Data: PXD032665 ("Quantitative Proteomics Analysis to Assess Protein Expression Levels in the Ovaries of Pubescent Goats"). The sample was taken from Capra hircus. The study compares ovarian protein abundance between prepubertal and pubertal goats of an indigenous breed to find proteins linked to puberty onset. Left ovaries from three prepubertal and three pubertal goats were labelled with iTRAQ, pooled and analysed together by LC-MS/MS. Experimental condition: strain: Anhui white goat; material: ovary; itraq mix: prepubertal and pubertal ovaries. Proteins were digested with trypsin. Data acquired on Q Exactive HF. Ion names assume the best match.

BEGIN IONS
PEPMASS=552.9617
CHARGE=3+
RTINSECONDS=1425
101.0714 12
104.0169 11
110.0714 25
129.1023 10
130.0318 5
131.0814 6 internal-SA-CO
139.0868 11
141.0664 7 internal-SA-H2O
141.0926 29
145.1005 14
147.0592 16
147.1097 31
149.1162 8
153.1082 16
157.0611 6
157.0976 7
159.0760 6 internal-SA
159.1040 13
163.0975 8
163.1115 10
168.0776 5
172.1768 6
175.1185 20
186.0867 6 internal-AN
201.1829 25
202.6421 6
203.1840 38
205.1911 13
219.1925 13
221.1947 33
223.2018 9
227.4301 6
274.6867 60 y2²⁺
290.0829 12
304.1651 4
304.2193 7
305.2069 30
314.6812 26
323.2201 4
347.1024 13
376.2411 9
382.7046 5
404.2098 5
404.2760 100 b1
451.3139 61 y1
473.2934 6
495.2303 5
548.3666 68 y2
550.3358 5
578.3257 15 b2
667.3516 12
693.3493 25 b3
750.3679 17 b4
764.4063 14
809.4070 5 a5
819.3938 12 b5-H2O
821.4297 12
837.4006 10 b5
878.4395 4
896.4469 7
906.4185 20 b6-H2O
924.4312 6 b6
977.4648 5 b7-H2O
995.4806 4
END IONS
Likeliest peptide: [iTRAQ8plex]-VC[Propionamide]DGSSANPK[iTRAQ8plex] - very likely, 90%
Mods: an iTRAQ 8-plex tag on the N-terminus, propionamide on C2 and an iTRAQ 8-plex tag on K10
Molecular formula: C55[13C]14H117N19[15N]2O23S
Theoretical neutral mass: 1655.8762 Da
Precursor mass error: -7.8 ppm
Matched intensity: 42%
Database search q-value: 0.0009
Order taken from the database: A7-N8